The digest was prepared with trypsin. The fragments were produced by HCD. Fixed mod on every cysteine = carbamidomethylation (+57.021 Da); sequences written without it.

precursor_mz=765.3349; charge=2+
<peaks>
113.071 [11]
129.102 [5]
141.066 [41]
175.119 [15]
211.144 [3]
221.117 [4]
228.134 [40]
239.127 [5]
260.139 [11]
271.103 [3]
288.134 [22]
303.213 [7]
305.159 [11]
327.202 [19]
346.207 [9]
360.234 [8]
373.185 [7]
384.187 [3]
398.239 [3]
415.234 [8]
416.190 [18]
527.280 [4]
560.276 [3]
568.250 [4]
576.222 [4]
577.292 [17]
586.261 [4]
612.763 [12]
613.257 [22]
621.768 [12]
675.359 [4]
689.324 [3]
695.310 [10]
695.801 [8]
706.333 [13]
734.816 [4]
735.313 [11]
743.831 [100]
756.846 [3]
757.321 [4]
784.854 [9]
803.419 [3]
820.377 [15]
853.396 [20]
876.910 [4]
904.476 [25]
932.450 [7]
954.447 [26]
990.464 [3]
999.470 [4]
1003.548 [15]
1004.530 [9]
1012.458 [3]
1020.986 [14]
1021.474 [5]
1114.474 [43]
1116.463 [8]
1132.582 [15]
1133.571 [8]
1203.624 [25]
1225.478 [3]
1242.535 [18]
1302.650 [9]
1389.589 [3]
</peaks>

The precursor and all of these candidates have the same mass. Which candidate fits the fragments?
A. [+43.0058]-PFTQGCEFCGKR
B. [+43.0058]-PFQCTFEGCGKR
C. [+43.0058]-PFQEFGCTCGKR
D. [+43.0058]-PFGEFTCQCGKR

The answer is [+43.0058]-PFQCTFEGCGKR, option B.

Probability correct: 99%
Peak labels: y1 (175.12), y2 (303.21), y3 (360.23), y5 (577.29), y6 (706.33), y7 (853.40), y8 (954.45), y9 (1114.47), y10 (1242.54), y10++ (621.77), y11 (1389.59), y11++ (695.31), b1 (141.07), b2 (288.13), b3 (416.19), b4 (576.22), y10-H2O++ (612.76), y10-NH3++ (613.26), a1 (113.07), a2 (260.14)